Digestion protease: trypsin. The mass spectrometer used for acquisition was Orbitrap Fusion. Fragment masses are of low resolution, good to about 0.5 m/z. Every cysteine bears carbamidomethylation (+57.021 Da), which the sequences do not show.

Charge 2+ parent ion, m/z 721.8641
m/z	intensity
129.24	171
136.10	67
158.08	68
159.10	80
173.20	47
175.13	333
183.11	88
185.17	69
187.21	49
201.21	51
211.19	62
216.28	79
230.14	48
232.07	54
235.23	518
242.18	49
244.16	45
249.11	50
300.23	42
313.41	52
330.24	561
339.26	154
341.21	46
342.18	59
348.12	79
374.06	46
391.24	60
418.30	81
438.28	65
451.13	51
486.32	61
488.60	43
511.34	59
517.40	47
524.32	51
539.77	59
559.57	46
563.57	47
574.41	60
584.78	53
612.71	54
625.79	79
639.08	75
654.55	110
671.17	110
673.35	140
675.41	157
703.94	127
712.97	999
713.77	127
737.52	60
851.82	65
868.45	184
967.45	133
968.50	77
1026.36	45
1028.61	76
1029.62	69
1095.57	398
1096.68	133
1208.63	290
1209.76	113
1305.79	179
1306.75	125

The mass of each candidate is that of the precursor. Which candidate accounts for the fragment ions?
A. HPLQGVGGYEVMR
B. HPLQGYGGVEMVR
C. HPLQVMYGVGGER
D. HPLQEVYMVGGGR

It's C: HPLQVMYGVGGER. b and y ions matched to peaks: 8 for A, 9 for B, 12 for C and 9 for D.

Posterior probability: 0.99
Assignments: 175.13 [y1], 418.30 [y4], 517.40 [y5], 574.41 [y6], 737.52 [y7], 868.45 [y8], 967.45 [y9], 1095.57 [y10], 1208.63 [y11], 1305.79 [y12], 235.23 [b2], 348.12 [b3], 158.08 [y1-NH3], 330.24 [b3-H2O], 712.97 [p-H2O(2+)], 136.10 [imm Y], 968.50 [y9 isotope], 1096.68 [y10 isotope], 1209.76 [y11 isotope], 1306.75 [y12 isotope]